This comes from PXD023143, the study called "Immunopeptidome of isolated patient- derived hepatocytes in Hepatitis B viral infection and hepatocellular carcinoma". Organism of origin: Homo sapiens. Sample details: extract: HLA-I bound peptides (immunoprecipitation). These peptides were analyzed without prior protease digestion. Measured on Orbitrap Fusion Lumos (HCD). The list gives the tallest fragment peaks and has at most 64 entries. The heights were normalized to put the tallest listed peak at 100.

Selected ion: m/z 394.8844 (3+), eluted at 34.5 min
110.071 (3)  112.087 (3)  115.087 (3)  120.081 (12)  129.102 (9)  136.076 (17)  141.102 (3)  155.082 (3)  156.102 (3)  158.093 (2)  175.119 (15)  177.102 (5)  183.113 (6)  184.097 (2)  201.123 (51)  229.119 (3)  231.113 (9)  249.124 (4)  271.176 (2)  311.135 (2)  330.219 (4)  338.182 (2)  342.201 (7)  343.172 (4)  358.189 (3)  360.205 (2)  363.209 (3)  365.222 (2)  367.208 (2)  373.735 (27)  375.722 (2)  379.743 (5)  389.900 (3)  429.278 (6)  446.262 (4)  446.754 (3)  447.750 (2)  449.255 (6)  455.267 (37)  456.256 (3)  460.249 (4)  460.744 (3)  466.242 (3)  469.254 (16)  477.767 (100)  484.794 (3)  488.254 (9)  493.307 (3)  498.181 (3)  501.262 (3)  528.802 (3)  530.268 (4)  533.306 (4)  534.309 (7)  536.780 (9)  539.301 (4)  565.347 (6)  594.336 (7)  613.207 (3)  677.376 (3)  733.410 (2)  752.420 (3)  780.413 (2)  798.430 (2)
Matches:
* DLGFRKQYR (99%)
Elemental formula: C53H83N17O14
Calculated mass: 1181.6305 Da
Precursor error: +0.7 ppm
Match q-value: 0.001
Neutral mass: 1181.631 Da
Order taken from the database: none
Annotated peaks:
mz,ion
112.087,immonium R-NH3
120.081,immonium F
136.076,immonium Y
158.093,y1-NH3
175.119,y1
201.123,a2
229.119,b2
338.182,y2
367.208,y5-NH3++
375.722,y5++
449.255,y6++
466.242,y3
469.254,y7-NH3++
477.767,y7++
534.309,y8++
594.336,y4
733.410,y5-NH3